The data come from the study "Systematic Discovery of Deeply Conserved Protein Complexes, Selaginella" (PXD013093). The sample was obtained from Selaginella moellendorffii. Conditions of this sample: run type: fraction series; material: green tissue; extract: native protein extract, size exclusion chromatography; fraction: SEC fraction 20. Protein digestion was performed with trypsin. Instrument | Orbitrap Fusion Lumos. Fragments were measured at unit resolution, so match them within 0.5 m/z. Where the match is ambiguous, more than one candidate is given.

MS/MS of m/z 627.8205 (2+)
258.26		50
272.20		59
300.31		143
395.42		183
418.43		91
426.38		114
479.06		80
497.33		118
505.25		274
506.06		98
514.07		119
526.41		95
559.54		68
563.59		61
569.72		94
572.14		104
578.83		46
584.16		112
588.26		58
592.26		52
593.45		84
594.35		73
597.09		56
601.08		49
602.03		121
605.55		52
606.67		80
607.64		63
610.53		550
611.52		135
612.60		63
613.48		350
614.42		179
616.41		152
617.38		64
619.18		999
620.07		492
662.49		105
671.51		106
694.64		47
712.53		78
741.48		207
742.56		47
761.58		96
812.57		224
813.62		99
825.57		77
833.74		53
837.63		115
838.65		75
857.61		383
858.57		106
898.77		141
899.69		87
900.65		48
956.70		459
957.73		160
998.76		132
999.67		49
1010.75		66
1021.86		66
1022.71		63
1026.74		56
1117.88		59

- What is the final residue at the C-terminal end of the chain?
  Lysine, i.e. K.

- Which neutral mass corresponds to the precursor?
  In daltons, 1253.626, from (m/z − 1.00728) × 2.

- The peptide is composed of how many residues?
  Number of residues: 11.

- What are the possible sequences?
  VEQHVEDALSK
How sure: firm, 98%

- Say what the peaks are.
  619.18 p-18^2 | 514.07 y9^2 | 662.49 y6 | 761.58 y7 | 418.43 y4 | 593.45 b5

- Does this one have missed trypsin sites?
  The peptide contains none.

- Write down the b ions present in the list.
  b5.

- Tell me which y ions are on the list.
  y4, y6, y7 and y9.

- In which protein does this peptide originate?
  Succinate-semialdehyde dehydrogenase (SELMODRAFT_94736, D8RJV5), residues 355 to 365 (other genes whose proteins hold it: 1).